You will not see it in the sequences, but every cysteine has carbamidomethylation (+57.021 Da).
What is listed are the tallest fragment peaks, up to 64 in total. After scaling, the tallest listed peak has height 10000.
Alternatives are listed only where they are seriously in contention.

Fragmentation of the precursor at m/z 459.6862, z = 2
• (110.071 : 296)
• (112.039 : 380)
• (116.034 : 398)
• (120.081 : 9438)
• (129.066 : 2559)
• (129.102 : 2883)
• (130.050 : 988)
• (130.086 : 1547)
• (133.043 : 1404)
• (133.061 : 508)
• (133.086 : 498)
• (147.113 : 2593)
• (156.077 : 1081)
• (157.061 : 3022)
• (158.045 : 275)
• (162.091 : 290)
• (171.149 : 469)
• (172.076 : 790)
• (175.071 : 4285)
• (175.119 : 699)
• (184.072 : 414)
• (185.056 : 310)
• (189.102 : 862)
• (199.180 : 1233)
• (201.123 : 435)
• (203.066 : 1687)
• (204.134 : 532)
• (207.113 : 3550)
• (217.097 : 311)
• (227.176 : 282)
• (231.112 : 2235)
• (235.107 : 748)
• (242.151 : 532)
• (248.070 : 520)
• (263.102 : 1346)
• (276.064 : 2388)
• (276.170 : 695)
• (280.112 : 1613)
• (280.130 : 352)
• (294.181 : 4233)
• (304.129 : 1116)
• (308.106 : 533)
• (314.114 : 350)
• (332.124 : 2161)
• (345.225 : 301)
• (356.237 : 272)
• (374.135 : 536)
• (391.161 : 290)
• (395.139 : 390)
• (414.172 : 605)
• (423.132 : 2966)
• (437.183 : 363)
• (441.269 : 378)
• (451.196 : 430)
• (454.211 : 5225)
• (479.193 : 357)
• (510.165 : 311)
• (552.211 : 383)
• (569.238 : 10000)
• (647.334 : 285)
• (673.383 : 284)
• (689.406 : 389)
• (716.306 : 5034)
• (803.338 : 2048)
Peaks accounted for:
  147.113 y1 +K
  294.181 y2 +F
  454.211 y3 +C
  569.238 y4 +D
  716.306 y5 +F
  803.338 y6 +S
  203.066 b2 +N(+0.98)S
  129.102 y1-H2O
  130.086 y1-NH3
  276.170 y2-H2O
  437.183 y3-NH3
  552.211 y4-NH3
  185.056 b2-H2O
  332.124 b3-H2O
  175.071 a2
  207.113 int SF-CO
  217.097 int SF-H2O
  235.107 int SF
  248.070 int DC-CO
  263.102 int FD
  276.064 int DC
  280.112 int CF-CO
  308.106 int CF
  423.132 int FDC
  510.165 int SFDC
  120.081 Imm-F
  133.043 Imm-C(cam)
Possible identities:
* N(+0.98)SFDCFK (prob. 99%)
Modifications: deamidation on N1 | Precursor error: -1.2 ppm

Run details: The sample was sourced from Homo sapiens. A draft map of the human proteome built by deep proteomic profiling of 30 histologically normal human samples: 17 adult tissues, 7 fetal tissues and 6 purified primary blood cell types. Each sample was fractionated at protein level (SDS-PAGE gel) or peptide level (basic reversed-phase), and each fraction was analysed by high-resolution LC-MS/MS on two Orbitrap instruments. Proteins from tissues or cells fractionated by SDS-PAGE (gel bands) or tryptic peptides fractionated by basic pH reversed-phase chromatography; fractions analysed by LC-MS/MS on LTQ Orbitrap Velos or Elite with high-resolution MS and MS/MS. Conditions of this sample: clinical group: histologically normal; time: adult; material: retina; extract: basic reversed-phase peptide fractionation; method: basic reversed-phase fractionation, LTQ Orbitrap Elite; fraction: 23. Digestion: trypsin. Precursor fragmentation: HCD.